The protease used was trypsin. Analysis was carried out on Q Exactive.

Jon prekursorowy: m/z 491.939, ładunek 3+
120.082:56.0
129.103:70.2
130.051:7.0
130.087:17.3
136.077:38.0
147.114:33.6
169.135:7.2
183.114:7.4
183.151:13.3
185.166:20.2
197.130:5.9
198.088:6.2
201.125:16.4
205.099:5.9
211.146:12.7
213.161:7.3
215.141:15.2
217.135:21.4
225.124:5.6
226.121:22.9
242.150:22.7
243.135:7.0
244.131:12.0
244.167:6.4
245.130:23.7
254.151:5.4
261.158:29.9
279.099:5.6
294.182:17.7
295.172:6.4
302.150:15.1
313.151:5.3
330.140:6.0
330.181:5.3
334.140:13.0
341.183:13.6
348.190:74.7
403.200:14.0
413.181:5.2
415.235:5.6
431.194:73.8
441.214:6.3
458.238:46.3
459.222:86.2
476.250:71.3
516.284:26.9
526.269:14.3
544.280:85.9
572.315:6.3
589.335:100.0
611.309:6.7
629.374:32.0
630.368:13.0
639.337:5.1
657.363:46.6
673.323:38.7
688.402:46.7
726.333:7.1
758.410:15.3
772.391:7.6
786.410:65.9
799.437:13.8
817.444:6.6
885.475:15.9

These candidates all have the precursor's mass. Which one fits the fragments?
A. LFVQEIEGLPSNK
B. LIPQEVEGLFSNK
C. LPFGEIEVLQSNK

C

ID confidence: 0.98
Identified fragments:
m/z 120.082: Imm-F
m/z 129.103: y1-H2O
m/z 130.087: y1-NH3
m/z 147.114: y1
m/z 183.151: a2
m/z 185.166: internal VL-CO
m/z 205.099: internal FG
m/z 211.146: b2
m/z 213.161: internal VL
m/z 215.141: internal EI-CO
m/z 217.135: internal PF-CO
m/z 225.124: internal EI-H2O
m/z 242.150: internal LQ
m/z 243.135: internal EI
m/z 244.131: y2-NH3
m/z 245.130: internal PF
m/z 261.158: y2
m/z 295.172: y5++
m/z 302.150: internal PFG
m/z 330.181: y3-H2O
m/z 334.140: internal FGE
m/z 348.190: y3
m/z 415.235: b4
m/z 431.194: internal PFGE
m/z 458.238: y4-H2O
m/z 459.222: y4-NH3
m/z 476.250: y4
m/z 516.284: a5
m/z 526.269: b5-H2O
m/z 544.280: b5
m/z 572.315: y5-NH3
m/z 589.335: y5
m/z 629.374: a6
m/z 657.363: b6
m/z 673.323: internal PFGEIE
m/z 688.402: y6
m/z 758.410: a7
m/z 786.410: b7
m/z 799.437: y7-H2O
m/z 817.444: y7
m/z 885.475: b8